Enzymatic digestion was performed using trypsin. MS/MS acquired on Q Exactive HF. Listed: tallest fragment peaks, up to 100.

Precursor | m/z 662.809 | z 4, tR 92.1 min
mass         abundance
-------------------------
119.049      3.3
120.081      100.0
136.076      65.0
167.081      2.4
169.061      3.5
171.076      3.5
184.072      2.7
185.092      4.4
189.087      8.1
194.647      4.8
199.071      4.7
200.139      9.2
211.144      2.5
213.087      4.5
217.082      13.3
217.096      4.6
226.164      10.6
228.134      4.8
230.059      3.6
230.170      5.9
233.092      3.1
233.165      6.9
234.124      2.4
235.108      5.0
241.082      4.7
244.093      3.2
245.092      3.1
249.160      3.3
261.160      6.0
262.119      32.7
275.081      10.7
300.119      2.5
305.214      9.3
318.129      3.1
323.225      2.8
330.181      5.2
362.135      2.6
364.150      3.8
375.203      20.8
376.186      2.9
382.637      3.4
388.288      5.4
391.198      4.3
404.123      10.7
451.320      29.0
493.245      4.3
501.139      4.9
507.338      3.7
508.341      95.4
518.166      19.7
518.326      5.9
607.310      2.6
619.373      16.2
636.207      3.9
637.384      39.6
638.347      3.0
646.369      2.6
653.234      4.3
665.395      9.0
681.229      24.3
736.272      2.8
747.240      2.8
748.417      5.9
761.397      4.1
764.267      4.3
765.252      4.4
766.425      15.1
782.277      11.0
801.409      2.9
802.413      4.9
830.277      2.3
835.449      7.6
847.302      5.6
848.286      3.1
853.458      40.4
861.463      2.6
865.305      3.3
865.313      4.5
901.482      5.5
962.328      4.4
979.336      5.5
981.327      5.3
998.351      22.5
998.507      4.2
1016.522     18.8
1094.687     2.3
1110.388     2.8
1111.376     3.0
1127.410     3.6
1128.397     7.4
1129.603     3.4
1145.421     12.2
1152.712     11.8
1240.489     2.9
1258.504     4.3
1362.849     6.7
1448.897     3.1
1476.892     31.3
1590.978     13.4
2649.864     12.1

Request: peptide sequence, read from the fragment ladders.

A precursor at m/z 662.809 with charge 4+ means a neutral mass of 2647.207 Da.

y series, reading in from the C-terminus, initial value water plus a proton (19.018):
y1 451.320: +432.302 = K(+304.21)
y2 508.341: +57.021 = G
y3 637.384: +129.043 = E
y4 766.425: +129.041 = E
y5 853.458: +87.033 = S
y6 1016.522: +163.064 = Y
y7 1129.603: +113.081 = L/I
What is left from the last y ion to MH+: 1518.61 = a gap (residues unknown)

b ions, from the N-terminus, starting at a proton (1.007):
b2 275.081: +274.074 = possibly C(+57.02) + N
b3 404.123: +129.042 = E
b4 518.166: +114.043 = N
b5 681.229: +163.063 = Y
b6 782.277: +101.048 = T
b8 998.351: +216.074 = possibly D + T, or E + S
b9 1145.421: +147.070 = F
b10 1258.504: +113.083 = L/I

Between the cleavages of b 1258.504 and y 1129.603, by the precursor mass: 261.11 = possibly F + N

Reading, N- to C-terminus: <gap 274.074>ENYT<gap 216.074>FL<gap 261.11>LYSEEGK[TMTpro] (unresolved stretches are given as masses). I and L are not distinguished.

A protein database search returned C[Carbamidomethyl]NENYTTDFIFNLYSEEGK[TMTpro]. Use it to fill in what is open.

274.074 Da is C[Carbamidomethyl]N, whose residues add up to 274.074.
216.074 Da is TD, whose residues add up to 216.075.
261.11 Da is FN, whose residues add up to 261.111.
Calculated mass 2647.207 Da; observed 2647.207 Da.

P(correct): 99%
Marked peaks: 120.081 = immonium F | 508.341 = y2 | 136.076 = immonium Y | 853.458 = y5 | 637.384 = y3 | 262.119 = internal FN | 451.320 = y1 | 681.229 = b5 | 998.351 = b8 | 375.203 = y4-NH3²⁺ | 518.166 = b4 | 1016.522 = y6 | 619.373 = y3-H2O | 766.425 = y4 | 217.082 = internal TD | 1145.421 = b9 | 782.277 = b6 | 404.123 = b3 | 275.081 = b2 | 226.164 = y1²⁺ | 305.214 = intact tag | 200.139 = internal NL-CO | 189.087 = internal TD-CO | 835.449 = y5-H2O | 1128.397 = b9-NH3 | 233.165 = internal FI-CO | 261.160 = internal FI | 748.417 = y4-H2O | 981.327 = b8-NH3 | 501.139 = b4-NH3 | 228.134 = internal NL | 199.071 = internal TD-H2O | 865.313 = b7-H2O | 765.252 = b6-NH3 | 1258.504 = b10 | 764.267 = b6-H2O | 653.234 = a5 | 391.198 = internal NLY | 998.507 = y6-H2O | 364.150 = internal TDF | 1127.410 = b9-H2O | 1129.603 = y7 | 244.093 = internal NE | 318.129 = internal TTD | 1240.489 = b10-H2O | 376.186 = internal DFI | 300.119 = internal TTD-H2O | 234.124 = internal FN-CO